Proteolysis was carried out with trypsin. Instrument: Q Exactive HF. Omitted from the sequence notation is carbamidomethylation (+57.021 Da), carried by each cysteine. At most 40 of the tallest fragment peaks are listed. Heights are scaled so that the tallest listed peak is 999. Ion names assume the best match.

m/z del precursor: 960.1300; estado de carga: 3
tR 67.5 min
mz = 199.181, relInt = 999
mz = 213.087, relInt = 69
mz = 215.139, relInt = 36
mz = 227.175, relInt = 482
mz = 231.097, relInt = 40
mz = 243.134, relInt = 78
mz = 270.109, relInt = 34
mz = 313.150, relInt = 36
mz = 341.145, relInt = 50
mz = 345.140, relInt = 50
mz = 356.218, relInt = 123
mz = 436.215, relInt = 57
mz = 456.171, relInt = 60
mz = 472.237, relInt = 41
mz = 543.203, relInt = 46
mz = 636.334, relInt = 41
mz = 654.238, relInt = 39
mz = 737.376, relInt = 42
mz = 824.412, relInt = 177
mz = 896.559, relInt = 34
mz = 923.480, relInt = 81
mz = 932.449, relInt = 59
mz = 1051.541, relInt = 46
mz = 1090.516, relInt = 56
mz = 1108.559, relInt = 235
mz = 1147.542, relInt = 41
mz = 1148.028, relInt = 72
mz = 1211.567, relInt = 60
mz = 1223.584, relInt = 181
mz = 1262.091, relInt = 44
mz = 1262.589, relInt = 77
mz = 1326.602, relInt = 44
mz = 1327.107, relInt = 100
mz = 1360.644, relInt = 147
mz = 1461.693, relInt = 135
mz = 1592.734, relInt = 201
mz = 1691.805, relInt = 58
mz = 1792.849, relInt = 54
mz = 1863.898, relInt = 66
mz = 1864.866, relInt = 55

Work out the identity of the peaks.
436.215 (y4), 636.334 (y6 +SL), 737.376 (y7 +T), 824.412 (y8 +S), 923.480 (y9 +V), 1051.541 (y11 +GA), 1108.559 (y12 +G), 1223.584 (y13 +D), 1360.644 (y14 +H), 1461.693 (y15 +T), 1592.734 (y16 +M), 1691.805 (y17 +V), 1792.849 (y18 +T), 1863.898 (y19 +A), 932.449 (y19++), 1147.542 (y23++), 1211.567 (y25++ +GA), 1262.091 (y26++ +T), 1326.602 (y27++ +E), 227.175 (b2 +LI), 356.218 (b3 +E), 199.181 (a2), 213.087 (int(ET-H2O)), 215.139 (int(IE-CO)), 231.097 (int(ET)), 243.134 (int(IE)), 345.140 (int(TGAD)), 1262.589 (y26++ isotope), 1327.107 (y27++ isotope)

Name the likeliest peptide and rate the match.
{"LIETGADSEVATVMTHDGGAVSTSLSSSR": "very high, 99%"}

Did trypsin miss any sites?
The peptide contains none.